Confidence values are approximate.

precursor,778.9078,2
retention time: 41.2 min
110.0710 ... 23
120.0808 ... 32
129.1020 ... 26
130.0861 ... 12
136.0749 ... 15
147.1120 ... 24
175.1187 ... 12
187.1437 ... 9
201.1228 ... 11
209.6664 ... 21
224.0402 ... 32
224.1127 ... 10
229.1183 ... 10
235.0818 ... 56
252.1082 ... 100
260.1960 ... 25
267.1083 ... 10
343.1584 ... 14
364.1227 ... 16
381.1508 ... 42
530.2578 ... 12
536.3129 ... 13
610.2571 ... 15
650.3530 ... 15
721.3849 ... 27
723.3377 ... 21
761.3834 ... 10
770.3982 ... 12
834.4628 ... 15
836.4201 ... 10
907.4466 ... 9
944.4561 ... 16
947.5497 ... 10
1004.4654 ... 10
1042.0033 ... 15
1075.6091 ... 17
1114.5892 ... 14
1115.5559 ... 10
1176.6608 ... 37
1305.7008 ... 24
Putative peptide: NHETGALIANFELK [confident]
Molecular formula: C69H109N19O22 | Calculated monoisotopic mass: 1555.7995 Da | Mass error: +1.0 ppm | Share of listed intensity explained: 75% | Bonds covered: 10 of 13 | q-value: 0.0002 | Measured neutral mass: 1555.801 Da
Peak labels:
m/z 110.07: imm. H
m/z 120.08: imm. F
m/z 129.10: y1-H2O
m/z 130.09: y1-NH3
m/z 147.11: y1
m/z 224.11: a2
m/z 235.08: b2-NH3
m/z 252.11: b2
m/z 260.20: y2
m/z 267.11: HE internal
m/z 364.12: b3-NH3
m/z 381.15: b3
m/z 536.31: y4
m/z 610.26: b6
m/z 650.35: y5
m/z 721.38: y6
m/z 723.34: b7
m/z 770.40: p-NH3++
m/z 834.46: y7
m/z 836.42: b8
m/z 907.45: b9
m/z 947.55: y8
m/z 1004.47: b10-NH3
m/z 1075.61: y10
m/z 1176.66: y11
m/z 1305.70: y12

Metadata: The enzyme used for digestion was trypsin. Which instrument? Q Exactive HF.